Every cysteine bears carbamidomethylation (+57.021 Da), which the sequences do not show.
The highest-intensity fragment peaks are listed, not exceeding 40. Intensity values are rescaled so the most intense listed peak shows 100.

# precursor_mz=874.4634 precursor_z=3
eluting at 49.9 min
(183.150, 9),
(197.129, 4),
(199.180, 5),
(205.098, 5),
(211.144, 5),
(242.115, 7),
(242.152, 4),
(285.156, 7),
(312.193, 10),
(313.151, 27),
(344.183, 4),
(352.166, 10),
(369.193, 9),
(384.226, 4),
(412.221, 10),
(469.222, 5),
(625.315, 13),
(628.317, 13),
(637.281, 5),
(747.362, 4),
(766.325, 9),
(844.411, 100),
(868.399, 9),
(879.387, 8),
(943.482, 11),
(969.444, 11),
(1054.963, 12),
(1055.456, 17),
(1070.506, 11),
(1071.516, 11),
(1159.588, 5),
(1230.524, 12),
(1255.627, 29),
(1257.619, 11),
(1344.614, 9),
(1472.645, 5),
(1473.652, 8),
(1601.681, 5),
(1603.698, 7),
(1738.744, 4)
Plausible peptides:
- LLQETELVEPLTPSGAVPNQAQMR	0.60
Peak identities: 199.180 is a2, 242.115 is PSG internal, 312.193 is PLT internal, 313.151 is PSGA internal, 344.183 is TEL internal, 412.221 is PSGAV internal, 628.317 is y12(2+), 747.362 is y6, 844.411 is y7, 943.482 is y8, 1255.627 is y12

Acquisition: organism=Mus musculus. Sample details: strain: GAN-KP gastric cancer cells; material: extracellular vesicles from conditioned medium. Proteins were subjected to digestion with trypsin. Data acquired on Q Exactive.